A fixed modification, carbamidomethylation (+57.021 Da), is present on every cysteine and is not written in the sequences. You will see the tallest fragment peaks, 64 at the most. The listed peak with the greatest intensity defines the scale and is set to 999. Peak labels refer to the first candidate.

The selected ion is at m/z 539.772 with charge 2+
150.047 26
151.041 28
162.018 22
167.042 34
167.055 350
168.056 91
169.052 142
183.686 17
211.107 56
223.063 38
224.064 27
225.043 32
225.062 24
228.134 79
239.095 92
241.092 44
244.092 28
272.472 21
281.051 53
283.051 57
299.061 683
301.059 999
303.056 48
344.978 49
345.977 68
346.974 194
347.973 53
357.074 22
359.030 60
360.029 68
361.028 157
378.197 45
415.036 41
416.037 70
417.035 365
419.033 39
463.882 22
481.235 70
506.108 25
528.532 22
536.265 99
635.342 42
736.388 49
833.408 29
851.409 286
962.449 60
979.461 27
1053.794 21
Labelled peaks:
378.197 y4
536.265 y6
635.342 y7
736.388 y8
851.409 y9
979.461 y10
228.134 b2
833.408 y9-H2O
962.449 y10-NH3
481.235 y10-H2O^2+
211.107 b2-NH3
Assignment: VQDTVSASGSK
Certainty: 99%
Runners-up: none
Molecular formula: C43H75N13O19
Calculated monoisotopic mass: 1077.5302 Da
Bond coverage: 6 of 10
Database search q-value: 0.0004
Observed mass: 1077.529 Da
Residues the ladder does not order: S6-A7, S8-K11

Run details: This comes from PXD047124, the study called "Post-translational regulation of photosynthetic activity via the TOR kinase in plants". organism=Nicotiana benthamiana. The sample was digested using trypsin. Instrument = Q Exactive; fragmentation = HCD.